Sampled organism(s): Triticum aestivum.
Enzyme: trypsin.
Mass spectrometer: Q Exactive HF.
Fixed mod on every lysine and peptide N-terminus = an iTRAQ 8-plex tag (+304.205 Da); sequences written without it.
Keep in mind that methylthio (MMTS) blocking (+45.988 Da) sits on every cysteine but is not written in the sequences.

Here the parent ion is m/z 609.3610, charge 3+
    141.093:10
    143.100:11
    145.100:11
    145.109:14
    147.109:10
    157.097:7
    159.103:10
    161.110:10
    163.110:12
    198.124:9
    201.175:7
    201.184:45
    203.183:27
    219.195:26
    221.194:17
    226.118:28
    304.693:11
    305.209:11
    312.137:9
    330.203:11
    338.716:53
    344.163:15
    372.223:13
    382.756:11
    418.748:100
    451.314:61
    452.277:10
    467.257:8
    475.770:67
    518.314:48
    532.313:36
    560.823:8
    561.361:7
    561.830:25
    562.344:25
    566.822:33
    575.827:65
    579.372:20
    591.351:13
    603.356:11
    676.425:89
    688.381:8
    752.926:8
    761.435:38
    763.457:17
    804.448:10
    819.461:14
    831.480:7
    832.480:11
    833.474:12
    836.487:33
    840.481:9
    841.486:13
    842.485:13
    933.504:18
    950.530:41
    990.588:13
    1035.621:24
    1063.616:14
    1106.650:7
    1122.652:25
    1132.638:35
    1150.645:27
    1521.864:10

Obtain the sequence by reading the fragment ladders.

The 3+ precursor ion, m/z 609.3610, has neutral mass 1825.061 Da.

y-ion series, C-terminus onward, starting at 19.018 (water plus a proton):
y1 451.314: +432.296 = K(+304.21)
y2 579.372: +128.058 = Q
y3 676.425: +97.053 = P
y4 763.457: +87.032 = S
y6 990.588: +227.131 = a gap (could be A + R, or L/I + N, or Q + V, in either order)
The gap from the last y ion to the whole peptide (MH+) is 835.48, which corresponds to an open gap

b-ion ladder, read starting at the N-terminus, from a single proton (1.007):
b1 452.277: +451.270 = F with the terminal +304.21
b? 836.487: +384.210 = an open gap
b? 950.530: +114.043 = N
b? 1063.616: +113.086 = L/I
b? 1150.645: +87.029 = S
Delta (MH+ - H2O - last b): 657.41 = an open gap

So far the sequence reads F(384.210 Da)NLSPQK, with masses in place of the unread parts. Leu and Ile weigh the same, so both are written L.

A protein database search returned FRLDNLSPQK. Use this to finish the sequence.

The gap of 384.210 is RLD, calculated 384.212.
The peptide's calculated mass is 1825.067 Da.

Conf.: very high
Ion assignments:
y(1) +K	451.31
y(2) +Q	579.37
y(3) +P	676.43
y(3)^2	338.72
y(4) +S	763.46
y(6) +NL	990.59
b(1) +F	452.28
b(2)^2 +R	304.69
b(4) +LD	836.49
b(4)^2	418.75
b(5) +N	950.53
b(5)^2	475.77
b(6) +L	1063.62
b(6)^2	532.31
b(7) +S	1150.65
b(7)^2	575.83
b(9)^2 +PQ	688.38
y(2)-H2O	561.36
y(2)-NH3	562.34
y(3)-NH3^2	330.20
b(2)-NH3	591.35
b(4)-NH3	819.46
b(5)-NH3	933.50
b(5)-NH3^2	467.26
b(7)-H2O	1132.64
b(7)-H2O^2	566.82
a(6)	1035.62
a(7)	1122.65
precursor-H2O^3	603.36
int. PQ-CO	198.12
int. PQ	226.12
cleaved tag	305.21